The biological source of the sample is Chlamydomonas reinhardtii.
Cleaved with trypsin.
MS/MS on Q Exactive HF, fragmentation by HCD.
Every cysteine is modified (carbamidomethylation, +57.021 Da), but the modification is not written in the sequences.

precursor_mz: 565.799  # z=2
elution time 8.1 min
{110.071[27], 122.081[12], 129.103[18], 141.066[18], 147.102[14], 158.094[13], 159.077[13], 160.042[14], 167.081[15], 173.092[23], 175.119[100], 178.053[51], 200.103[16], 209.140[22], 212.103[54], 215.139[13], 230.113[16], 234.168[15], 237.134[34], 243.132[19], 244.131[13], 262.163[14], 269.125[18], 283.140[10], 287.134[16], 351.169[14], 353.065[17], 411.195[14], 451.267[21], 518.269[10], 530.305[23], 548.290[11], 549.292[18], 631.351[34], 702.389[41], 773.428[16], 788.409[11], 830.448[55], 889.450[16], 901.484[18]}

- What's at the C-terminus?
  Residue: arginine (R).

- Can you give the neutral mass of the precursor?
  (m/z − 1.00728) × 2 = 1129.583 Da.

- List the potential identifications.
  GTAAGAATGAGVAR
Estimated probability: 99%
Other possibilities: none

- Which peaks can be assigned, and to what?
  b2-H2O at 141.066; y1-NH3 at 158.094; b2 at 159.077; TA internal at 173.092; y1 at 175.119; AAG internal at 200.103; b3-H2O at 212.103; b3 at 230.113; TAA internal at 244.131; b4-H2O at 283.140; TGAG internal at 287.134; b6-H2O at 411.195; y6 at 530.305; y7 at 631.351; y8 at 702.389; y9 at 773.428; y10 at 830.448; y11 at 901.484

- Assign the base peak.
  m/z: 175.119 | Ion: y1 | Description: the last residue (R), charge 1+